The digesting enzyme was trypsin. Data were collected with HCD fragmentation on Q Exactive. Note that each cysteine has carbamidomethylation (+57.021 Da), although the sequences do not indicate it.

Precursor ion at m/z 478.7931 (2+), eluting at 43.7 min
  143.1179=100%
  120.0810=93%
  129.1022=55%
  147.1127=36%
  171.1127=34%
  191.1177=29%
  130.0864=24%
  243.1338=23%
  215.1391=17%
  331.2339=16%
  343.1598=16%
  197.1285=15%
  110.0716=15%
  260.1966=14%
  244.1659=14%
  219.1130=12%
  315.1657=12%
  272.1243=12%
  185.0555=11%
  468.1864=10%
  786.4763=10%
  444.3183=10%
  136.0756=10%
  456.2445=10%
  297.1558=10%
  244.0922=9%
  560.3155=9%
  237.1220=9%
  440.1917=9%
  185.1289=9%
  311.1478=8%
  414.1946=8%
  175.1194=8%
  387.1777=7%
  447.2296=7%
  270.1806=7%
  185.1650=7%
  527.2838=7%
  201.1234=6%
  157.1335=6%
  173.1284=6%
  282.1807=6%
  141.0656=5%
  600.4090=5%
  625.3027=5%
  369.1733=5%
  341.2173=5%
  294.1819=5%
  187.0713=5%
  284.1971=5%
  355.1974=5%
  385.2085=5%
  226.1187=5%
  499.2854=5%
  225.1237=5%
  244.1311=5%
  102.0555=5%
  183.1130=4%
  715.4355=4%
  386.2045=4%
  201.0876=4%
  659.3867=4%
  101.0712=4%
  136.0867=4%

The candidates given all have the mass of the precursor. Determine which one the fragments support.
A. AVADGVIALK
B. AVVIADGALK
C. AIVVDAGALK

Option A.

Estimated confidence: 99%
Ions assigned:
m/z 129.1022: y(1)-H2O+
m/z 130.0864: y(1)-NH3+
m/z 143.1179: a(2)+
m/z 147.1127: y(1)+
m/z 171.1127: b(2)+
m/z 244.0922: internal ADG
m/z 260.1966: y(2)+
m/z 270.1806: internal GVI
m/z 272.1243: internal DGV
m/z 284.1971: internal VIA
m/z 331.2339: y(3)+
m/z 341.2173: internal GVIA
m/z 343.1598: internal VADG
m/z 385.2085: internal DGVI
m/z 386.2045: a(5)+
m/z 414.1946: b(5)+
m/z 444.3183: y(4)+
m/z 600.4090: y(6)+
m/z 715.4355: y(7)+
m/z 786.4763: y(8)+